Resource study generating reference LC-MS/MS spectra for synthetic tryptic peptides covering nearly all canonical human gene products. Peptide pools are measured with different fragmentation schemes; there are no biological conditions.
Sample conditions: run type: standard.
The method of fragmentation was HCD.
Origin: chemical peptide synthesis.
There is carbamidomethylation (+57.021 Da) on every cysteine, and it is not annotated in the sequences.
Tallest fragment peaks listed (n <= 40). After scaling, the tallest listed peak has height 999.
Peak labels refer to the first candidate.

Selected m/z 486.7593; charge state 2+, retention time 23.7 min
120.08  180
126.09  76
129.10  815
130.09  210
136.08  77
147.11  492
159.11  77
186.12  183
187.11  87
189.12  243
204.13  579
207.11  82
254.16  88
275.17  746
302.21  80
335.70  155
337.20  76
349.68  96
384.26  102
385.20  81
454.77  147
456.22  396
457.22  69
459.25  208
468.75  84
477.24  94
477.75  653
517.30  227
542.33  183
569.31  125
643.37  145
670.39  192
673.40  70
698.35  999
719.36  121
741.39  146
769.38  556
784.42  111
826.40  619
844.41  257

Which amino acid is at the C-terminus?
Lysine (K)

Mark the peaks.
147.11 [y(1) +K], 204.13 [y(2) +G], 275.17 [y(3) +A], 517.30 [y(5) +LE], 719.36 [y(7) +SD], 254.16 [b(2) +PR], 456.22 [b(4) +SD], 569.31 [b(5) +L], 698.35 [b(6) +E], 349.68 [b(6)++], 769.38 [b(7) +A], 385.20 [b(7)++], 826.40 [b(8) +G], 129.10 [y(1)-H2O], 130.09 [y(1)-NH3], 186.12 [y(2)-H2O], 187.11 [y(2)-NH3], 741.39 [a(7)], 477.75 [precursor-H2O++]

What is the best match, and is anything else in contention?
- PRSDLEAGK 0.99

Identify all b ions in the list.
b2, b4, b5, b6, b7 and b8.